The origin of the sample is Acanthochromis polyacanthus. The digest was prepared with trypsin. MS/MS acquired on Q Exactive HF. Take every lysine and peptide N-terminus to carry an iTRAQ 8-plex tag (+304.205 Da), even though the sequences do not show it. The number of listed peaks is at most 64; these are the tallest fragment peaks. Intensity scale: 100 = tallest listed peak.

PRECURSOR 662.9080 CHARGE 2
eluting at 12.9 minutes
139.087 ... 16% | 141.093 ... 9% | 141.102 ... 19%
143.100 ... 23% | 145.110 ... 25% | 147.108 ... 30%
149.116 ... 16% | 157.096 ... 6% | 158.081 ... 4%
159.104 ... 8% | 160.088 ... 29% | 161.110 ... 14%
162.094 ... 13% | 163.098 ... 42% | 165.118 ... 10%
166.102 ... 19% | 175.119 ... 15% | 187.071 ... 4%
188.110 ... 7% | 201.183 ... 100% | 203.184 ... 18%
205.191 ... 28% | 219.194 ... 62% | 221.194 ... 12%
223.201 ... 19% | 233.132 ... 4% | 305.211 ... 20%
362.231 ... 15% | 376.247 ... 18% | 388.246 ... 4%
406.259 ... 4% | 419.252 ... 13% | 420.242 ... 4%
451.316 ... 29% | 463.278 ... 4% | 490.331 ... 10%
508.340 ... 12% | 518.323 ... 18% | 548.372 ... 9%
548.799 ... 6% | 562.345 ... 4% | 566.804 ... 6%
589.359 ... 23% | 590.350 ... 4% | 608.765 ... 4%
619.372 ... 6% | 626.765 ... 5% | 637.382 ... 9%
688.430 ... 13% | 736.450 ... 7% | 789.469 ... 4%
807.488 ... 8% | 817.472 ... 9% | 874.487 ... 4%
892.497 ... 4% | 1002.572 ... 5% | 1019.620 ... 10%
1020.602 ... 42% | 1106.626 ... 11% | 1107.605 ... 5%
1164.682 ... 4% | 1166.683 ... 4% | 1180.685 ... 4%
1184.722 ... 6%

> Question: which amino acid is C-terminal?
Lysine [K].

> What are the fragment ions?
305.21 → cleaved tag
362.23 → b1
419.25 → b2
451.32 → y1
490.33 → a3
508.34 → y2
518.32 → b3
589.36 → b4
619.37 → y3-18
637.38 → y3
688.43 → b5
736.45 → y4
789.47 → y5-18
807.49 → y5
817.47 → b6
874.49 → b7

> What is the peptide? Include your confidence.
GGVAVEGK
Confidence in the match: 99%
Alternative assignments: none

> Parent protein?
MARCKS-like 1a (A0A3Q1HLK1), residues 8 to 15.

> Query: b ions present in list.
b1, b2, b3, b4, b5, b6 and b7.